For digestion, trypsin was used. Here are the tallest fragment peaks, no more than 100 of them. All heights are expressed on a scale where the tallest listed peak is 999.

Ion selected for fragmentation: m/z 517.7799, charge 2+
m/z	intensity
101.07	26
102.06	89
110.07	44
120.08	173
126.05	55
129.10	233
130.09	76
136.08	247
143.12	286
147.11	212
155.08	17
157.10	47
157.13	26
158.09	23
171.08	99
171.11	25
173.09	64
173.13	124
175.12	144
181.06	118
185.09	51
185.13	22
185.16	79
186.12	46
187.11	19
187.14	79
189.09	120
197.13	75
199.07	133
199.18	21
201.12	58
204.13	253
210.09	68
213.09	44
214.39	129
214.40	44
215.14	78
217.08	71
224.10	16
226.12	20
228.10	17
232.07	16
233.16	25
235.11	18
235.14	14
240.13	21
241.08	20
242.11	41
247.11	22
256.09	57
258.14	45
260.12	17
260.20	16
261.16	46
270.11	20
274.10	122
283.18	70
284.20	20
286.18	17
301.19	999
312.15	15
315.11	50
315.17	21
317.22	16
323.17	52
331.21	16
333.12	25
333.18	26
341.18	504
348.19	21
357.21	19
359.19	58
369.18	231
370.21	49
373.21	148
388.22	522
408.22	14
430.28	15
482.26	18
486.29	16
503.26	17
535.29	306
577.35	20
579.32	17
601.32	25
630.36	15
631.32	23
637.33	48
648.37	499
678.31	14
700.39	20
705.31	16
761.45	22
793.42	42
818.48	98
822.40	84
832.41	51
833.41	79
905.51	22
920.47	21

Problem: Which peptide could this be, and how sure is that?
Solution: ESGILFSPGK
Conf.: 99%

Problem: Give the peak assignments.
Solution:
147.11  y1
204.13  y2
301.19  y3
388.22  y4
535.29  y5
648.37  y6
761.45  y7
818.48  y8
905.51  y9
217.08  b2
274.10  b3
129.10  y1-18
130.09  y1-17
186.12  y2-18
187.11  y2-17
283.18  y3-18
370.21  y4-18
630.36  y6-18
199.07  b2-18
256.09  b3-18
369.18  b4-18
482.26  b5-18
102.06  a1
189.09  a2
143.12  int GI-28
155.08  int PG
157.10  int SP-28
171.11  int GI
185.09  int SP
224.10  int SPG-18
233.16  int LF-28
235.11  int FS
240.13  int SGI-18
242.11  int SPG
258.14  int SGI
261.16  int LF
284.20  int GIL
348.19  int LFS
120.08  Imm-F

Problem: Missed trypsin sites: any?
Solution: No missed sites.

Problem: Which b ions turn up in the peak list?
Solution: b2 and b3.

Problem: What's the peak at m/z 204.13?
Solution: m/z 204.13 is identified as y2, representing the last 2 residues (GK), charge 1+.

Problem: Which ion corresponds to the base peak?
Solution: For m/z 301.19, the assignment is y3: the last 3 residues (PGK), charge 1+.